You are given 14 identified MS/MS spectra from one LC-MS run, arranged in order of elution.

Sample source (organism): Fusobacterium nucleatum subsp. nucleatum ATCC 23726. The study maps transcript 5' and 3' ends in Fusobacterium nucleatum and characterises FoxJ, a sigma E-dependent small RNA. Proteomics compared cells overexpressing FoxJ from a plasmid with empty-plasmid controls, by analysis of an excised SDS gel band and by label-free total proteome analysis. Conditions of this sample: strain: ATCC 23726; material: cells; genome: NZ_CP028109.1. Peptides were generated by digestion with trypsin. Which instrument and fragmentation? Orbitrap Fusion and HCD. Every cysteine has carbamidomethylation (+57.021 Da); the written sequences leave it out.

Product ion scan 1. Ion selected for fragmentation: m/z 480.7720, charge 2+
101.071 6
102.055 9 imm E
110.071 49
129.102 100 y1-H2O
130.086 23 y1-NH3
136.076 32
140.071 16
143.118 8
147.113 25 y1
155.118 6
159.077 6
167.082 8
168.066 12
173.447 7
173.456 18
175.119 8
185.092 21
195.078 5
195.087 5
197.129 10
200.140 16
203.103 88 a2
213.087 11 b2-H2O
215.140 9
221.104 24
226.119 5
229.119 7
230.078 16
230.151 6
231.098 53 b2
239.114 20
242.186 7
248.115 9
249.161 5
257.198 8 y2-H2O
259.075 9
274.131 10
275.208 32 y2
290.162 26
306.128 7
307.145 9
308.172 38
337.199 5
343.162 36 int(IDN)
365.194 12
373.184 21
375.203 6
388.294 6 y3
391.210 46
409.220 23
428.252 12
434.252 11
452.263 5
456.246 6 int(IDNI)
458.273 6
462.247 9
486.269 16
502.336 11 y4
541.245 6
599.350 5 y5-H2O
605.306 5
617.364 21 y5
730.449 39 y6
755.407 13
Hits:
- TEIDNIKK, probability 99%
From protein: Bifunctional protein FolD (folD, D5RBE2)
Observed mass: 959.529 Da
Order not fixed by the main ion series: T1-E2

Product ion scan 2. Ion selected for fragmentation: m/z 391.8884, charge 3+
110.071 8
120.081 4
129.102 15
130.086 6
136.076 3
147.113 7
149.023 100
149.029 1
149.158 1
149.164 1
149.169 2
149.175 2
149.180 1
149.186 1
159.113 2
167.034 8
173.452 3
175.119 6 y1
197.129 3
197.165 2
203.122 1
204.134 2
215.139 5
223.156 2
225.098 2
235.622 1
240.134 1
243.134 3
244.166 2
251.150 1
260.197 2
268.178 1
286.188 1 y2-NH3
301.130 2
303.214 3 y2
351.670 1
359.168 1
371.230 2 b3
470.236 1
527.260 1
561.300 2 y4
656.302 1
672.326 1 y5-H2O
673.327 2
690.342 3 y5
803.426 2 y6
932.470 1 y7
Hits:
- KIEIEEEKR, probability 90%
From protein: 4-hydroxy-3-methylbut-2-enyl diphosphate reductase (ispH, Q8RI52)
Observed mass: 1172.643 Da
Order not fixed by the main ion series: K1-I2

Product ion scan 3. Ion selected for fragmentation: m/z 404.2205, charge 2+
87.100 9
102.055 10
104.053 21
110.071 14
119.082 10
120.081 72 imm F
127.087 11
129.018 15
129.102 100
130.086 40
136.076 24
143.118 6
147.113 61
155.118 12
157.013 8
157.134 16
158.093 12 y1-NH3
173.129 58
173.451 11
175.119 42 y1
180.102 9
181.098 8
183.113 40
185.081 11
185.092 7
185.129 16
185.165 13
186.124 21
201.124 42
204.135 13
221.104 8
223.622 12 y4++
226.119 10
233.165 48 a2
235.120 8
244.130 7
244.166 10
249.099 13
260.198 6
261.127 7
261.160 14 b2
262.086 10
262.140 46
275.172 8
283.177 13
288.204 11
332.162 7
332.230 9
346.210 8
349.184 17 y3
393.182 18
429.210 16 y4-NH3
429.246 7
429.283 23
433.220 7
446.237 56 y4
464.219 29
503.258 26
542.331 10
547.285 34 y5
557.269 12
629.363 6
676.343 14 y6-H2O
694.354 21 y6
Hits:
- IFTPSSR, probability 98%
From protein: PH domain-containing protein (HMPREF0397_0053, D5RA18)
Observed mass: 806.426 Da
Order not fixed by the main ion series: none

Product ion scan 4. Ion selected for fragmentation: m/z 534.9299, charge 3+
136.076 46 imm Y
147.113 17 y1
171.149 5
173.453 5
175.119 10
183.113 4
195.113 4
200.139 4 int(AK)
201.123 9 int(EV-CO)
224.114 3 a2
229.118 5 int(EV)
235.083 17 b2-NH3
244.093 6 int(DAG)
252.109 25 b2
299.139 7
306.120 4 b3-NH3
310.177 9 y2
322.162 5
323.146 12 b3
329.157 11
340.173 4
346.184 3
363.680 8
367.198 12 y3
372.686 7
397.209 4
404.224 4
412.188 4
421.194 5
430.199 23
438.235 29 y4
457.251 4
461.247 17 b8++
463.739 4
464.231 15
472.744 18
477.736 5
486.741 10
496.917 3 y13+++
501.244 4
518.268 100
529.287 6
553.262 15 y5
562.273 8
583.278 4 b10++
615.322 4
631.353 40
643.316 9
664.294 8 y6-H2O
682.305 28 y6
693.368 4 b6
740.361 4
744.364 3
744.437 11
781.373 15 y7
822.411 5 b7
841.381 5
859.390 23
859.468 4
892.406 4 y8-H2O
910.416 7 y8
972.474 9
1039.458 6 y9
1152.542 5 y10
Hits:
- NHAKLEEVEDAGYK, probability 99%
From protein: Trigger factor (tig, Q8R5Z2)
Observed mass: 1601.768 Da
Order not fixed by the main ion series: none
Further peaks fit a co-eluting peptide: RGDKGETDLLGGSAAR, charge 3, m/z 534.94; its peaks: 175.119 is y1; 329.157 is b3; 404.224 is y4; 457.251 is b4; 518.268 is y6; 631.353 is y7; 643.316 is b6; 744.364 is b7; 744.437 is y8; 859.390 is b8; 859.468 is y9; 972.474 is b9

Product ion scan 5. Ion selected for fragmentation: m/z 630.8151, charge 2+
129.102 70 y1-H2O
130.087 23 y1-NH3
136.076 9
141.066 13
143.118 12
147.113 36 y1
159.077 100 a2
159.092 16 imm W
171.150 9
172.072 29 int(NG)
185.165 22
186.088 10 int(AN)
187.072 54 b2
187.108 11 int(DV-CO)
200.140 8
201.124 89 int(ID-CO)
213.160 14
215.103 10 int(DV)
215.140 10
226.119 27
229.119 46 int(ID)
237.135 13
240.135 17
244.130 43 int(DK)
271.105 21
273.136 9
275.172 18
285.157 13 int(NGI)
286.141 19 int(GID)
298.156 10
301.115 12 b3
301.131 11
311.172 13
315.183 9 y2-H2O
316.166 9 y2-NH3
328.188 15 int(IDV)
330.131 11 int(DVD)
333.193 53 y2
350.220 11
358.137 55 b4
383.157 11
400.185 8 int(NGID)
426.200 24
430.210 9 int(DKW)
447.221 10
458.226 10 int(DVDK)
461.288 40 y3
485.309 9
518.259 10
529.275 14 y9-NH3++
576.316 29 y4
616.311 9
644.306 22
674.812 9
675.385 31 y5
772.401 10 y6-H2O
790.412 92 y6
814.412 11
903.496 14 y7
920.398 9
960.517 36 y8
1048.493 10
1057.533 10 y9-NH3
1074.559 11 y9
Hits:
- DANGIDVDKWK, probability 99%
From protein: Hep/Hag repeat protein (HMPREF0397_0351, D5RAW6)
Observed mass: 1259.616 Da
Order not fixed by the main ion series: D1-A2

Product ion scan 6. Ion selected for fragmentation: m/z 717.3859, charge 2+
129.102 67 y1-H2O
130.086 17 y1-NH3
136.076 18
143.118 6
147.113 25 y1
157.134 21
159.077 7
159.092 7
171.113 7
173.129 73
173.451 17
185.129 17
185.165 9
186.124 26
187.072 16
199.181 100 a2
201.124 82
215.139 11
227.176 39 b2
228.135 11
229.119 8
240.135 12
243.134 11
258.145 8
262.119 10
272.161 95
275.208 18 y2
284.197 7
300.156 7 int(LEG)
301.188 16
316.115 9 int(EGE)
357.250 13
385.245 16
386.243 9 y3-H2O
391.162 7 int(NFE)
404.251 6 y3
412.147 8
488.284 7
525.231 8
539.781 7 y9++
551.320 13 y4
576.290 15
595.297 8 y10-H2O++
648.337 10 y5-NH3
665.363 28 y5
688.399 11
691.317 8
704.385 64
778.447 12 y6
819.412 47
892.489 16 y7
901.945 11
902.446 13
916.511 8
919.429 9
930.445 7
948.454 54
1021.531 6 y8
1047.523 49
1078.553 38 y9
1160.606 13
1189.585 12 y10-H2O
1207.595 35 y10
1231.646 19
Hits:
- LLEGENINFEKK, probability 99%
From protein: DNA polymerase III, beta subunit (dnaN, D5RAM5)
Observed mass: 1432.757 Da
Order not fixed by the main ion series: none
Further peaks fit a co-eluting peptide: VAGKYEVSLNNIK, charge 2, m/z 717.90; its peaks: 171.113 is b2; 228.135 is b3; 488.284 is y4; 688.399 is y6; 916.511 is y8

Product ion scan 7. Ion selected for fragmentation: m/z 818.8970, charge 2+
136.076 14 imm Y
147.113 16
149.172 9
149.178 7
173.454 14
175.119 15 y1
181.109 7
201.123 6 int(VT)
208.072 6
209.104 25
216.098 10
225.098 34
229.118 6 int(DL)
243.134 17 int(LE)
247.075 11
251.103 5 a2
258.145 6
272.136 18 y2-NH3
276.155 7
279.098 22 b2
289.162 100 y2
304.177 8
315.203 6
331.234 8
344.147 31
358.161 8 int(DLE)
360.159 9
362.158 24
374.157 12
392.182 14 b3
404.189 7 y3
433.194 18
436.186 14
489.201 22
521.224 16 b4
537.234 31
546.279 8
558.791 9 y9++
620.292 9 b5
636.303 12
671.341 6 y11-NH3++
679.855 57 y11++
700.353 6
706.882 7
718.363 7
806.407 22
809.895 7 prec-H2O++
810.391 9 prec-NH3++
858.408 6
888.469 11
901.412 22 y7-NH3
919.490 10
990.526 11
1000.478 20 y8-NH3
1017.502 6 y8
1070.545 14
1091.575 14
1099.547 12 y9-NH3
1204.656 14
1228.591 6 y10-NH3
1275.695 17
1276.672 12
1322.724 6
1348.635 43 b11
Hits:
- YDLEVVTQERDNR, probability 99%
From protein: Uncharacterized protein (HMPREF0397_0616, D5RBN1)
Observed mass: 1635.779 Da
Order not fixed by the main ion series: Y1-D2, V6-R10
Further peaks fit a co-eluting peptide: SHHALTAIGLVTCEK, charge 2, m/z 818.93; its peaks: 147.113 is y1; 225.098 is b2; 276.155 is y2; 362.158 is b3; 433.194 is b4; 436.186 is y3; 537.234 is y4; 546.279 is b5; 636.303 is y5; 718.363 is b7; 806.407 is y7; 888.469 is b9; 919.490 is y8; 990.526 is y9; 1091.575 is y10; 1204.656 is y11; 1275.695 is y12

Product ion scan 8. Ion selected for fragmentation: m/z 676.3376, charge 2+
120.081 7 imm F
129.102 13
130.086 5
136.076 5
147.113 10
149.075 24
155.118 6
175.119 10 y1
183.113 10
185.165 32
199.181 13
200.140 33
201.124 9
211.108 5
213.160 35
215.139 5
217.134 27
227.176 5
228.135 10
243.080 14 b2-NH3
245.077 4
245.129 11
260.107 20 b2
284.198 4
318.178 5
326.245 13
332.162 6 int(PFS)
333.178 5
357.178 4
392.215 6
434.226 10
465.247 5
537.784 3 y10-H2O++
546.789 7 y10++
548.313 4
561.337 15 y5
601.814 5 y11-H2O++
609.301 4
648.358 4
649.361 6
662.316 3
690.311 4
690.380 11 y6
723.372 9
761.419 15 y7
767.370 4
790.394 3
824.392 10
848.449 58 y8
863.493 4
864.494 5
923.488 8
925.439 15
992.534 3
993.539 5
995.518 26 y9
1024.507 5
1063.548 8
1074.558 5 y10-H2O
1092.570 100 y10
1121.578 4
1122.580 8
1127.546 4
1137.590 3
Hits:
- MQPFSAESSVIR, probability 99%
From protein: Lon protease (lon, Q8RHK0)
Observed mass: 1350.661 Da
Order not fixed by the main ion series: M1-Q2, S8-I11

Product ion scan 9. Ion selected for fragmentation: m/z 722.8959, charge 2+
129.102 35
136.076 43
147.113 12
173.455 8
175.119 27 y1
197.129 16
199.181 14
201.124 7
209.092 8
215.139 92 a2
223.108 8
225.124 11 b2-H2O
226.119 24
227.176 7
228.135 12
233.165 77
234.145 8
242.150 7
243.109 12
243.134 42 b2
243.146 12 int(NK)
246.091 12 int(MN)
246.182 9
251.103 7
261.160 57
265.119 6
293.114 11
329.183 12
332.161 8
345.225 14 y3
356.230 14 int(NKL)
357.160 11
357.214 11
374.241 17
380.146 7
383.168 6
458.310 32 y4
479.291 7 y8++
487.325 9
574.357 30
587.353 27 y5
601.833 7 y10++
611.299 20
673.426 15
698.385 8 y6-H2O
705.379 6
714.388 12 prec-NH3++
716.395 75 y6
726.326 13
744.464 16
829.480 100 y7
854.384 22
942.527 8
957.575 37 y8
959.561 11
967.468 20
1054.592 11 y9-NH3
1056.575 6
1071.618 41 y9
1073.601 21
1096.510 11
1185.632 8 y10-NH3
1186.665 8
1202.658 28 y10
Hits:
- EIMNKLEELGIR, probability 99%
From protein: Threonine--tRNA ligase (thrS, Q8RFS6)
Observed mass: 1443.777 Da
Order not fixed by the main ion series: E1-I2, G10-I11

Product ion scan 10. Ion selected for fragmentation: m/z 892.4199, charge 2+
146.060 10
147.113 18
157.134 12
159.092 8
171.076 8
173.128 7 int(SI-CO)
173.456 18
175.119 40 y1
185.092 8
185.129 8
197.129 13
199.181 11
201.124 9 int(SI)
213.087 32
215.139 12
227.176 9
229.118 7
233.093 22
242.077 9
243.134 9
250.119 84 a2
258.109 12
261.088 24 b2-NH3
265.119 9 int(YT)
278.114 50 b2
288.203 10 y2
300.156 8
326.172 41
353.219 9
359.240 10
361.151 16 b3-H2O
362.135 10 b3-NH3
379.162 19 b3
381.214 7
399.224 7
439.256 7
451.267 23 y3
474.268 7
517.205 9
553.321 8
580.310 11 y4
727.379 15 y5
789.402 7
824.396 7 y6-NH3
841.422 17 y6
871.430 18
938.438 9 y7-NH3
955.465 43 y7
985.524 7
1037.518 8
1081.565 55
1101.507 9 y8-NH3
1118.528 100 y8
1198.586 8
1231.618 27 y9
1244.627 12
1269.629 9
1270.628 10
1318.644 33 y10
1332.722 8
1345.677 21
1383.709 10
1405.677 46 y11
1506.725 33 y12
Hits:
- NYTSSIYNNFEYIR, probability 99%
From protein: AAA-ATPase-like domain-containing protein (HMPREF0397_0320, D5RAT5)
Observed mass: 1782.825 Da
Order not fixed by the main ion series: N1-Y2

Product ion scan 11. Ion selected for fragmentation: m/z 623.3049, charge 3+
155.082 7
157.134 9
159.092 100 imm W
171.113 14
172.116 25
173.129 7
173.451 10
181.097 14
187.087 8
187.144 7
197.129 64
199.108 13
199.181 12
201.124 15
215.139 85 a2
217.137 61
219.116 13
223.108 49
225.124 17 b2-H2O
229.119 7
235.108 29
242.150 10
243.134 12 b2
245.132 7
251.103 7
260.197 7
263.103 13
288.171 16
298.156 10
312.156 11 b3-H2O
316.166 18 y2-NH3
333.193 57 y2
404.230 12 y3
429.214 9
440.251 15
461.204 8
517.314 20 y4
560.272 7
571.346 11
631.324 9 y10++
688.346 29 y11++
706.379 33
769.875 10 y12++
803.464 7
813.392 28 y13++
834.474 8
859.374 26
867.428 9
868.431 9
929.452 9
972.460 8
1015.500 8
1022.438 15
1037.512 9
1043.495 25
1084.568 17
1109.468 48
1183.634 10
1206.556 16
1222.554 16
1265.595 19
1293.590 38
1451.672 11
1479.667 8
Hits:
- ELSYNNIRDMDLAWK, probability 99%
From protein: Bifunctional purine biosynthesis protein PurH (purH, Q8REV6)
Observed mass: 1866.893 Da
Order not fixed by the main ion series: E1-L2, N6-D11, W14-K15

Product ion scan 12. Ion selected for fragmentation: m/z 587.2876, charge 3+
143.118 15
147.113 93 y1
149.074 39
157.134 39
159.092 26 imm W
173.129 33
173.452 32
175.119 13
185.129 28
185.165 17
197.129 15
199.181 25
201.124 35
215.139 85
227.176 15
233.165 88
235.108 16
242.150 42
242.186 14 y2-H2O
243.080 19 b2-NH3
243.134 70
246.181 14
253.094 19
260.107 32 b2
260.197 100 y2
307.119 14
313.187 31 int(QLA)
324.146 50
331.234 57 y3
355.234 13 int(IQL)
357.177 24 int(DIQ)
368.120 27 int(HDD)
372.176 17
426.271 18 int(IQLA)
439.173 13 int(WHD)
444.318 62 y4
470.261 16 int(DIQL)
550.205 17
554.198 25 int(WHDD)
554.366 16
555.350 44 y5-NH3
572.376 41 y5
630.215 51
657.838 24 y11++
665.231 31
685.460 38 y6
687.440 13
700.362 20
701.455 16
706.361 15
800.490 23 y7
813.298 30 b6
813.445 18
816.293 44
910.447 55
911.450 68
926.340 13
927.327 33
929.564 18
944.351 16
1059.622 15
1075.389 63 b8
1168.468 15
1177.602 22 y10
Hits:
- MQWHDDFDIQLALK, probability 99%
From protein: Lysine 5,6-aminomutase alpha subunit (FN1863, Q8RHX7)
Observed mass: 1758.841 Da
Order not fixed by the main ion series: M1-Q2

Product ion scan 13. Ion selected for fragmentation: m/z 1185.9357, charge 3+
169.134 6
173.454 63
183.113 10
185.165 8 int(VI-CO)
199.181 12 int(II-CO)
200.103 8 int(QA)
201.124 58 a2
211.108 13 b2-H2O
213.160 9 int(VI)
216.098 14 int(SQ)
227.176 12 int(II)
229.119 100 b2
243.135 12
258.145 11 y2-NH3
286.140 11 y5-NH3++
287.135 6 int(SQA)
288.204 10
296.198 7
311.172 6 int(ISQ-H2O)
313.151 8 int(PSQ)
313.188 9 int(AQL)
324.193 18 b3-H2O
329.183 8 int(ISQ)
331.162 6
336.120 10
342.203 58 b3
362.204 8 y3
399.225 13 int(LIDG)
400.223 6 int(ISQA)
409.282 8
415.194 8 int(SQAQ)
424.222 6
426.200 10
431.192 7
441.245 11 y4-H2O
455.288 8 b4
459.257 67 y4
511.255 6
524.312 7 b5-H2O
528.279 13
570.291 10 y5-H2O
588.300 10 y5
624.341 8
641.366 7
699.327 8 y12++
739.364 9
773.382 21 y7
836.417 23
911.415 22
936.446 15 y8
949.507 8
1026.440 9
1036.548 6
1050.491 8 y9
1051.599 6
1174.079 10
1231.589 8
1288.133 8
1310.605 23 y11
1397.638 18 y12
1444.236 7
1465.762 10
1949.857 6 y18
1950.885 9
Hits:
- EVIISQAQLIDGLILSGGHDVSPYNYGQEPSQK, probability 90%
From protein: Peptidase C26 (HMPREF0397_1539, D5REA4)
Observed mass: 3554.785 Da
Order not fixed by the main ion series: E1-V2, S5-L15, S16-V21, P23-Y24, G27-Q28, S31-K33

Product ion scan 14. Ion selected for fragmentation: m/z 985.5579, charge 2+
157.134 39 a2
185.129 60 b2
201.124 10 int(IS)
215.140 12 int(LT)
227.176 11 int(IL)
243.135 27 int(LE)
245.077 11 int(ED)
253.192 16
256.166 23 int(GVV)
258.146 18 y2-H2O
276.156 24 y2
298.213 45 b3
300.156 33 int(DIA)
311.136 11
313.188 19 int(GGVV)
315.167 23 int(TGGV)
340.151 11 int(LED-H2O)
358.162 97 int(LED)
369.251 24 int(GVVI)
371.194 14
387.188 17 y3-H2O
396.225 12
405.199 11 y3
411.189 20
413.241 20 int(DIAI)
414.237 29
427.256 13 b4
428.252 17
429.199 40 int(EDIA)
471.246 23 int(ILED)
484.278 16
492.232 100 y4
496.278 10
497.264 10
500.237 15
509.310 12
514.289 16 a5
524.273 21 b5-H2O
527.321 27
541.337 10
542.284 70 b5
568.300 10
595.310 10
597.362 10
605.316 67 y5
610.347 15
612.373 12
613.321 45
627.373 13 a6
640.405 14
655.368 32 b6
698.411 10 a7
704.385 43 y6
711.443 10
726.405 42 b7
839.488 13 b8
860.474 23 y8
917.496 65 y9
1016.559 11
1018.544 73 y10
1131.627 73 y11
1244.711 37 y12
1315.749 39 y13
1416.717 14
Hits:
- AILEDIAILTGGVVISEEK, probability 99%
From protein: Chaperonin GroEL (groL, D5RAT3)
Observed mass: 1969.101 Da
Order not fixed by the main ion series: A1-I2, G12-V13, E18-K19